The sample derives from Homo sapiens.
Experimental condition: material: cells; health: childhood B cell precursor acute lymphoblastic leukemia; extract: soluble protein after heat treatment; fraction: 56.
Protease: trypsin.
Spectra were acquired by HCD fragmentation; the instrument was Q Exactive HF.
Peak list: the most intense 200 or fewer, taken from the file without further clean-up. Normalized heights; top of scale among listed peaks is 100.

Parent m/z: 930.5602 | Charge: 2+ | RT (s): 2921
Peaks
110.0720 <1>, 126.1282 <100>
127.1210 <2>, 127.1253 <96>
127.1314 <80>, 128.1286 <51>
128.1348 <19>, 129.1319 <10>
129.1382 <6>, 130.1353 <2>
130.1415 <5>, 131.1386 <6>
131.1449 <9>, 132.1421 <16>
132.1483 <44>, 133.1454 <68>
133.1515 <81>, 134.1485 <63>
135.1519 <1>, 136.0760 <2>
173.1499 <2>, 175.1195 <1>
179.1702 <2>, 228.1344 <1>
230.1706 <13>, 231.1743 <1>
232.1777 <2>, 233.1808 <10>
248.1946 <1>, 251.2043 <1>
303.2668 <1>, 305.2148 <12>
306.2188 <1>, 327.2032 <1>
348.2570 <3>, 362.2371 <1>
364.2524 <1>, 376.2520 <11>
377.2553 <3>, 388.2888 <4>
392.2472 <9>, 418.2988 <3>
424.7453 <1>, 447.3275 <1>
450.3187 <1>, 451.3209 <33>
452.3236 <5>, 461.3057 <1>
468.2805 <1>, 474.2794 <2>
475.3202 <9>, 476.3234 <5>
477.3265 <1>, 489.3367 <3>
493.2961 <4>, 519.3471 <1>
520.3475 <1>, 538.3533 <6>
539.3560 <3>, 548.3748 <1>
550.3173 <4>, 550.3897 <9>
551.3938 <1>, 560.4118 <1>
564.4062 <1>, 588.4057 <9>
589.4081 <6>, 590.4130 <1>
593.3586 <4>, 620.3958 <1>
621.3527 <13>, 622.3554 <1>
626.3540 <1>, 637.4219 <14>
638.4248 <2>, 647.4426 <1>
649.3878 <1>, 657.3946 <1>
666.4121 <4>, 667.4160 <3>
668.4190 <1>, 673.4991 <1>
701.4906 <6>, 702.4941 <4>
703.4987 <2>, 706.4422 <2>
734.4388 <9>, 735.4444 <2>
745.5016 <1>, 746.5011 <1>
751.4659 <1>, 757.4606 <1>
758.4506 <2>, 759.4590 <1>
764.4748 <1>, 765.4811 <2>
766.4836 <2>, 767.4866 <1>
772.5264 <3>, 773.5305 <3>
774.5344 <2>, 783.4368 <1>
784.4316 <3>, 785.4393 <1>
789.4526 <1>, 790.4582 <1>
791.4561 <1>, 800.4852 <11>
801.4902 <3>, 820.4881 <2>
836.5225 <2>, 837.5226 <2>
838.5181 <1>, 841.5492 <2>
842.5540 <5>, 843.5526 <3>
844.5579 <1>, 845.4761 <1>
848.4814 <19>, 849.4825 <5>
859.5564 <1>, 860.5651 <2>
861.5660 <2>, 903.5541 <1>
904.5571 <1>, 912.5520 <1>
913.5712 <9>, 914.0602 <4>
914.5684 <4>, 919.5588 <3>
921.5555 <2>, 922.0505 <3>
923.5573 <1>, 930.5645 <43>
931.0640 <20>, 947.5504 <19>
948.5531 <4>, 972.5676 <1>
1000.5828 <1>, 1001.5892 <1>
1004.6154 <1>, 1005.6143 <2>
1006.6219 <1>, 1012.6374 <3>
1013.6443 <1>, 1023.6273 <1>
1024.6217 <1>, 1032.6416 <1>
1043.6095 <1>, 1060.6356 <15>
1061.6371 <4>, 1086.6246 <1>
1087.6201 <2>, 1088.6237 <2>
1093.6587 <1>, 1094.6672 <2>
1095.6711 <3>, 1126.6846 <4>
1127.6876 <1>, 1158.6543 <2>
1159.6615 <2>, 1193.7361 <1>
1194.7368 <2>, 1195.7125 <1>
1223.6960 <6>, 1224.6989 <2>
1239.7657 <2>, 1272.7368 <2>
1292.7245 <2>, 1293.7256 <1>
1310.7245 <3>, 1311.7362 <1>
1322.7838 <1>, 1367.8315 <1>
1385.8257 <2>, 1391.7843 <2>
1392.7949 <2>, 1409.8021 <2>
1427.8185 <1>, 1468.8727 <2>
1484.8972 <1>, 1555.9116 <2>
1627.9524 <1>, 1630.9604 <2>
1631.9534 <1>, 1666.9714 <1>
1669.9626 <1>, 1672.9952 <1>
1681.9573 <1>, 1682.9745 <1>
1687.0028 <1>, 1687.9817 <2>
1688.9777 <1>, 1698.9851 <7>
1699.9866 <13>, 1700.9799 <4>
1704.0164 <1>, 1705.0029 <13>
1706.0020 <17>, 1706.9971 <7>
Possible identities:
1. [+304.2071]-STGALNVLYSVK[+304.2071] (99%)
Formula: C72[13C]14H144N16[15N]4O24
Theoretical neutral mass: 1859.1013 Da
Explained intensity: 76%
Source protein: Sacsin (SACS, Q9NZJ4)
Peak identities: 451.3209 = y1 | 550.3897 = y2 | 637.4219 = y3 | 800.4852 = y4 | 913.5712 = y5 | 1012.6374 = y6 | 1126.6846 = y7 | 1239.7657 = y8 | 1367.8315 = y10 | 1468.8727 = y11 | 392.2472 = b1 | 493.2961 = b2 | 550.3173 = b3 | 621.3527 = b4 | 734.4388 = b5 | 848.4814 = b6 | 947.5504 = b7 | 1060.6356 = b8 | 1223.6960 = b9 | 1310.7245 = b10 | 1409.8021 = b11 | 1043.6095 = b8-17 | 1292.7245 = b10-18 | 1391.7843 = b11-18 | 364.2524 = a1 | 593.3586 = a4 | 706.4422 = a5 | 820.4881 = a6 | 919.5588 = a7 | 1032.6416 = a8 | 921.5555 = prec-18(2+) | 922.0505 = prec-17(2+) | 930.5645 = prec(2+) | 228.1344 = internal LN | 327.2032 = internal LNV | 136.0760 = imm(Y) | 305.2148 = whole tag | 126.1282 = reporter | 127.1210 = reporter | 127.1253 = reporter | 127.1314 = reporter | 128.1286 = reporter | 128.1348 = reporter | 129.1319 = reporter | 129.1382 = reporter | 130.1353 = reporter | 130.1415 = reporter | 131.1386 = reporter | 131.1449 = reporter | 132.1421 = reporter | 132.1483 = reporter | 133.1454 = reporter | 133.1515 = reporter | 134.1485 = reporter | 135.1519 = reporter | 306.2188 = whole tag isotope | 452.3236 = y1 isotope | 551.3938 = y2 isotope | 622.3554 = b4 isotope | 638.4248 = y3 isotope | 735.4444 = b5 isotope | 801.4902 = y4 isotope | 849.4825 = b6 isotope | 914.5684 = y5 isotope | 931.0640 = prec(2+) isotope | 948.5531 = b7 isotope | 1013.6443 = y6 isotope | 1061.6371 = b8 isotope | 1127.6876 = y7 isotope | 1224.6989 = b9 isotope | 1293.7256 = b10-18 isotope | 1311.7362 = b10 isotope | 1392.7949 = b11-18 isotope